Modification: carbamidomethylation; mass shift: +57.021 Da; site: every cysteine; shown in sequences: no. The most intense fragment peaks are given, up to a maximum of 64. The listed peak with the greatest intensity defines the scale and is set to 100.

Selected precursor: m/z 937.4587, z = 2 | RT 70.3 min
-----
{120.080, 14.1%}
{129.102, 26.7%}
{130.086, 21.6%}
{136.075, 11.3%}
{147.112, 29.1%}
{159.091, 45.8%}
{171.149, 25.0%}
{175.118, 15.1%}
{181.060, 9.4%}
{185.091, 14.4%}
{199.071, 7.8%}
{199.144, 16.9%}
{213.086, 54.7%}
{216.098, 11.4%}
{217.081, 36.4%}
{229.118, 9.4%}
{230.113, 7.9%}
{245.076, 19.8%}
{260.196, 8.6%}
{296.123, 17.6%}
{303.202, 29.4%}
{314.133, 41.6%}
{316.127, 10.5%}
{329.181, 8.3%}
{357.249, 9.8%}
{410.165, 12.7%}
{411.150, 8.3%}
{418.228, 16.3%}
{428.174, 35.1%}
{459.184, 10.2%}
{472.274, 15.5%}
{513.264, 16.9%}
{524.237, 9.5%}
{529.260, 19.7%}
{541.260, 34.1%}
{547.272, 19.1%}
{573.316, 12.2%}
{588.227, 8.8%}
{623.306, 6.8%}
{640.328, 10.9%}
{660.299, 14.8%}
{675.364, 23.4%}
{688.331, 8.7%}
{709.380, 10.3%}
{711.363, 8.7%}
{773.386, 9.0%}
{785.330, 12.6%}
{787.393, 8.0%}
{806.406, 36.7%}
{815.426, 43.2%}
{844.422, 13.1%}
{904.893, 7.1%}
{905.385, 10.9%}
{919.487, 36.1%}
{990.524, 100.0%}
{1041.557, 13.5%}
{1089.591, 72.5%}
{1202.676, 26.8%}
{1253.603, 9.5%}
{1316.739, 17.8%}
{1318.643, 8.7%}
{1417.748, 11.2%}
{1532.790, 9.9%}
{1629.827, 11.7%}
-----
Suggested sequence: DEPDTNLVALMKEDGVK
Estimated probability: 0.99
Chemical formula: C79H132N20O30S
Theoretical neutral mass: 1872.9139 Da
Bonds covered: 13 of 16
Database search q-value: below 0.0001
Protein's organism: Mus musculus
Annotation: {"y1-H2O": 129.102, "y1-NH3": 130.086, "y1": 147.112, "internal PD-CO": 185.091, "internal PD": 213.086, "internal TN": 216.098, "a2": 217.081, "b2": 245.076, "y3": 303.202, "a3": 314.133, "internal TNL": 329.181, "y4": 418.228, "internal PDTN": 428.174, "y5-H2O": 529.260, "internal PDTNL": 541.260, "y5": 547.272, "internal PDTNLV": 640.328, "y6": 675.364, "y13 2+": 709.380, "b7": 785.330, "y7": 806.406, "y15 2+": 815.426, "y8": 919.487, "y9": 990.524, "y10": 1089.591, "y11": 1202.676, "y14": 1532.790, "y15": 1629.827}

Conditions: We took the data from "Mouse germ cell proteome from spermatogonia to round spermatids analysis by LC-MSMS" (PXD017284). This sample is of Mus musculus origin. Sample details: material: male germ cells; fraction: fraction 1. The digestion used trypsin. Spectra were acquired by HCD fragmentation; the instrument was Q Exactive HF.